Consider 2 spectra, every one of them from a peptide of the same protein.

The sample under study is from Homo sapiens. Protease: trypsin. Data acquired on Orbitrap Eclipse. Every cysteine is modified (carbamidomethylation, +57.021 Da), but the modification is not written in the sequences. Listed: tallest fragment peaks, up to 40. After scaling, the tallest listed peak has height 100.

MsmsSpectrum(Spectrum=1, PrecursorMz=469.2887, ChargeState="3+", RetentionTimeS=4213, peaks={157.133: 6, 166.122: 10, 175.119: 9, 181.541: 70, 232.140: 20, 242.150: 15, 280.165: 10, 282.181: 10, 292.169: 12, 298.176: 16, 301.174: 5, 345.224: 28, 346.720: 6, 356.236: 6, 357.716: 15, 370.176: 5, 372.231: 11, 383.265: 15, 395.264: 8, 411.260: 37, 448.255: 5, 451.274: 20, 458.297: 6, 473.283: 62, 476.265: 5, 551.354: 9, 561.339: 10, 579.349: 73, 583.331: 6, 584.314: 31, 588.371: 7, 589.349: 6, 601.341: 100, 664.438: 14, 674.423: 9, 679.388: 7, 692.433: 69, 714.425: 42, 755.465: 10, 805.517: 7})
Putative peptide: PSLLPALLQQIGR
Estimated confidence: 99%
Peak annotations:
| m/z | ion |
|---|---|
| 601.341 | y5 |
| 579.349 | b6 |
| 692.433 | b7 |
| 473.283 | y4 |
| 714.425 | y6 |
| 411.260 | b4 |
| 584.314 | y5-NH3 |
| 345.224 | y3 |
| 232.140 | y2 |
| 298.176 | b3 |
| 242.150 | internal-LQ |
| 357.716 | y6 2+ |
| 383.265 | a4 |
| 664.438 | a7 |
| 561.339 | b6-H2O |
| 282.181 | internal-LPA |
| 280.165 | b3-H2O |
| 175.119 | y1 |
| 551.354 | a6 |
| 674.423 | b7-H2O |
| 395.264 | internal-LLPA |
| 805.517 | b8 |
| 301.174 | y5 2+ |

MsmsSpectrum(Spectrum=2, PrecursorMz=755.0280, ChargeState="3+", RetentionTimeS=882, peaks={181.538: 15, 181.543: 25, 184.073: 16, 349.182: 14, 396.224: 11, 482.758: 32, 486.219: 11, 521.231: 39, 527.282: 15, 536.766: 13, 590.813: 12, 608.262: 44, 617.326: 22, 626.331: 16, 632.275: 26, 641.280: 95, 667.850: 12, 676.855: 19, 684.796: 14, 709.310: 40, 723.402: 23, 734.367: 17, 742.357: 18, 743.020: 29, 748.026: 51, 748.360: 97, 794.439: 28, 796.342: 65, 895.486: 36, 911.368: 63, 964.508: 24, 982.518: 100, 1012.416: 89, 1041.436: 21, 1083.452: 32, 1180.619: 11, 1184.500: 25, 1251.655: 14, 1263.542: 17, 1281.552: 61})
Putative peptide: KPAETPVATSPTATDSTSGDSSR
Estimated confidence: 99%
Peak annotations:
| m/z | ion |
|---|---|
| 982.518 | b10 |
| 641.280 | y13 2+ |
| 1012.416 | y10 |
| 796.342 | y8 |
| 911.368 | y9 |
| 1281.552 | y13 |
| 608.262 | y6 |
| 709.310 | y7 |
| 521.231 | y5 |
| 895.486 | b9 |
| 482.758 | b10-H2O 2+ |
| 1083.452 | y11 |
| 794.439 | b8 |
| 632.275 | y13-H2O 2+ |
| 1184.500 | y12 |
| 964.508 | b10-H2O |
| 723.402 | b7 |
| 617.326 | b13-H2O 2+ |
| 676.855 | b14 2+ |
| 1263.542 | y13-H2O |
| 734.367 | b15 2+ |
| 626.331 | b13 2+ |
| 527.282 | b5 |
| 349.182 | y3 |
| 684.796 | y14 2+ |
| 1251.655 | b13 |
| 667.850 | b14-H2O 2+ |
| 590.813 | b12 2+ |
| 486.219 | internal-PTATD |
| 1180.619 | b12 |

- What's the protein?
  UV excision repair protein RAD23 homolog B (RAD23B, P54727).

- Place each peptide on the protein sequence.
  KPAETPVATSPTATDSTSGDSSR (151-173), PSLLPALLQQIGR (296-308).

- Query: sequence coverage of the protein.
  9%, that is 36 of 409 residues.